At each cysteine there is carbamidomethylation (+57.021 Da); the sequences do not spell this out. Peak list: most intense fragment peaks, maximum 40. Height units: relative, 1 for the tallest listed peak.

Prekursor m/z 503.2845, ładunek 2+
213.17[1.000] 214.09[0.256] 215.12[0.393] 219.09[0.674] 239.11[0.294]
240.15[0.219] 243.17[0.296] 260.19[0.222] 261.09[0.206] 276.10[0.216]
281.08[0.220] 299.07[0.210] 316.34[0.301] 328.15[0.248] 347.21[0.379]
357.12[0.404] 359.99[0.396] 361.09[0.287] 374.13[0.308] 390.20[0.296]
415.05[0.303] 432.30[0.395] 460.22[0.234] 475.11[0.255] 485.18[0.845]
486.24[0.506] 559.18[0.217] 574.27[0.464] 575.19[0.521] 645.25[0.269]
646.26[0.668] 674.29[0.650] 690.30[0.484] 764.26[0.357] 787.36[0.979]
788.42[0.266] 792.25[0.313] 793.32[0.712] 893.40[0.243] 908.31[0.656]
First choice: AFLDVLAEK
Probability: 99%
Runners-up: none in contention
Monoisotopic mass: 1004.5542 Da
Matched intensity: 22%
Bonds covered: 6 of 8
Protein: Uncharacterized HTH-type transcriptional regulator YxbF (yxbF, P46330)
Measured neutral mass: 1004.554 Da
Residues whose order the peaks leave open: A1-F2, E8-K9
Peak annotations:
219.09 → b2
276.10 → y2
347.21 → y3
460.22 → y4
559.18 → y5
674.29 → y6
787.36 → y7
788.42 → y7 M+1

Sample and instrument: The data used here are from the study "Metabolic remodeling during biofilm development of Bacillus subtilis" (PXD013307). The sample material stems from Bacillus subtilis subsp. subtilis NCIB 3610 = ATCC 6051 = DSM 10. The sample: strain: NCIB 3610; material: pellicle biofilm cells; time: 32 h. Peptides were produced with trypsin as the protease. Acquired with HCD fragmentation. The fragment scans are low resolution (about ±0.5 m/z).